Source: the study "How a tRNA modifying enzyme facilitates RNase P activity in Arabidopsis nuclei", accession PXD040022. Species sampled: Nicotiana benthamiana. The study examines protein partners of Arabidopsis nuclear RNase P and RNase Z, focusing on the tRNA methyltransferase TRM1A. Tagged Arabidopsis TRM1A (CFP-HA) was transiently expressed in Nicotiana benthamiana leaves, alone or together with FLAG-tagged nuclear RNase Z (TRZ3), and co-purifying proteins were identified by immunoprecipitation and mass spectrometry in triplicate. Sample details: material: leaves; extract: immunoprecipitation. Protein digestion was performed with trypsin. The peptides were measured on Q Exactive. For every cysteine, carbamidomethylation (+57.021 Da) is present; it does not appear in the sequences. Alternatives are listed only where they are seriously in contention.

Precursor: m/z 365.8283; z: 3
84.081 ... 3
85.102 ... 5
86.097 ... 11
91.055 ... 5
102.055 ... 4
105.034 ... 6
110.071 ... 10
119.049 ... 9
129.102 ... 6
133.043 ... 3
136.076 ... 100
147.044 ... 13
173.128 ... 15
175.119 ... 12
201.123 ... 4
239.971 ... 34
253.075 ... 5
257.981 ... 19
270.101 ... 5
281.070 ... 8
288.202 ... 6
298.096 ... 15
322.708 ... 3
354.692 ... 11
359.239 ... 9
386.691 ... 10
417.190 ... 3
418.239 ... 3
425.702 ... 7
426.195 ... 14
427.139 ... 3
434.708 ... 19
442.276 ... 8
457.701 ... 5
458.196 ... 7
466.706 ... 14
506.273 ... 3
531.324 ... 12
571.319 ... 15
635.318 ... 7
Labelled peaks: y1 175.119, y2 288.202, y3 359.239, y4 506.273, y5 635.318, y6²⁺ 386.691, y7²⁺ 466.706, y4-CH4SO 442.276, y5-CH4SO 571.319, y6-CH4SO²⁺ 354.692, y7-CH4SO²⁺ 434.708, y7-H2O²⁺ 457.701, y7-NH3²⁺ 458.196, internal-CH-CO 270.101, internal-CH 298.096, internal-CHE 427.139, L/I immonium 86.097, E immonium 102.055, H immonium 110.071, C(cam) immonium 133.043, Y immonium 136.076
Likeliest peptide: YCHEM[Oxidation]ALR
Posterior probability: 99%
Formula: C45H70N14O14S2 | Calculated monoisotopic mass: 1094.4637 Da | Precursor error: -0.6 ppm | Bond coverage: 7 of 7 | Neutral mass: 1094.463 Da